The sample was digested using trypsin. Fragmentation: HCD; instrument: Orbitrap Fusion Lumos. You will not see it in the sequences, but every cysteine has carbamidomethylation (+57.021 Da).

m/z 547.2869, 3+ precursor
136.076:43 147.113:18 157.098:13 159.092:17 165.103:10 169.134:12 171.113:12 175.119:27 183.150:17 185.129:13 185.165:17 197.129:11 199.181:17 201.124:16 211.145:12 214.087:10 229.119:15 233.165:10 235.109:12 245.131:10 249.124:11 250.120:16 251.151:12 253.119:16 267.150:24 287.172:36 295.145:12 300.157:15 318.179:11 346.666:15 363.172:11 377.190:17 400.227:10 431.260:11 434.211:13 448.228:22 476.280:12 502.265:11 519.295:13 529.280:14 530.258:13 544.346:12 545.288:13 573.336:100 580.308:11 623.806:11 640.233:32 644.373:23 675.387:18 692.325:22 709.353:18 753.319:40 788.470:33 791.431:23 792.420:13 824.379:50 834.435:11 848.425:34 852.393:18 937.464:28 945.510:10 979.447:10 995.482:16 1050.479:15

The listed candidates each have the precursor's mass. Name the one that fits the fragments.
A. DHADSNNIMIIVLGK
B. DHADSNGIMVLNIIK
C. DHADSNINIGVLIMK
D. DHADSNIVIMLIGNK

D, peptide DHADSNIVIMLIGNK. Matched b and y ions: 2 for A, 2 for B, 3 for C and 9 for D.

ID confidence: near certain, 98%
Assignments:
b(7)+: 753.319
y(7)+: 788.470
b(6)+: 640.233
b(8)+: 852.393
y(6)+: 675.387
y(1)+: 147.113
y(5)+: 544.346
y(3)+: 318.179
y(4)+: 431.260
Probably mixed in: LHFFM(ox)VGFAPLTSR/3 at m/z 546.95, with y(1)+ 175.119, b(2)+ 251.151, y(4)+ 476.280, b(4)+ 545.288, y(5)+ 573.336, y(6)+ 644.373, b(5)+ 692.325, b(8)+ 995.482